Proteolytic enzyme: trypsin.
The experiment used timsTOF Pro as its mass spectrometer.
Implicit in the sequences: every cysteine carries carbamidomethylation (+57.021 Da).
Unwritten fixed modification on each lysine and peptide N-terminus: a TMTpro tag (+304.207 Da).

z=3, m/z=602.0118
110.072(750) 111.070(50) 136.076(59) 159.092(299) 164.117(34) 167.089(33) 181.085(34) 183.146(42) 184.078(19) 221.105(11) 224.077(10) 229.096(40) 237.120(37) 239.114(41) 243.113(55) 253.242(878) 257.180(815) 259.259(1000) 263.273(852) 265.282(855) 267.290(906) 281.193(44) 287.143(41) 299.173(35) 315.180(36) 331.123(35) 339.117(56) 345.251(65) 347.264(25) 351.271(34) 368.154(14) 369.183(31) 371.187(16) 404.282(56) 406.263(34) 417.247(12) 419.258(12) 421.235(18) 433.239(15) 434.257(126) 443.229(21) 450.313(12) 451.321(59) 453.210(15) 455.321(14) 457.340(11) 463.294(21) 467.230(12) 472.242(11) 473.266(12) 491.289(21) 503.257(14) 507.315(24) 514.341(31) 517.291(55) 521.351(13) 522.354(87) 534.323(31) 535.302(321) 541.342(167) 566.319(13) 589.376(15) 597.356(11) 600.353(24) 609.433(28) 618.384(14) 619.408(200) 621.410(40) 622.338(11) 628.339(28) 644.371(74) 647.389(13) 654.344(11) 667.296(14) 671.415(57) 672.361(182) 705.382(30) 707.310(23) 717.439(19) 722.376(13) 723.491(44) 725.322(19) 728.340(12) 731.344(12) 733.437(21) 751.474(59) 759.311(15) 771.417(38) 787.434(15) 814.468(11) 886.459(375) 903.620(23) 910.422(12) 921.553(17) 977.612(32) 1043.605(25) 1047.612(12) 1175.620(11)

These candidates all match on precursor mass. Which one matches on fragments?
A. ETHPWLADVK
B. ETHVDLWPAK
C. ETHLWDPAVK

The answer is B, ETHVDLWPAK. Matched b and y ions per candidate: 4 for A, 8 for B and 4 for C.

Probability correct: 0.99
Annotated peaks:
immonium H	110.072
b5	886.459
b2	535.302
immonium W	159.092
y3	619.408
b3	672.361
b1	434.257
y2	522.354
a3	644.371
y1	451.321
b2-H2O	517.291
b4	771.417
a1	406.263
a2	507.315
int. THVD	453.210
b3-H2O	654.344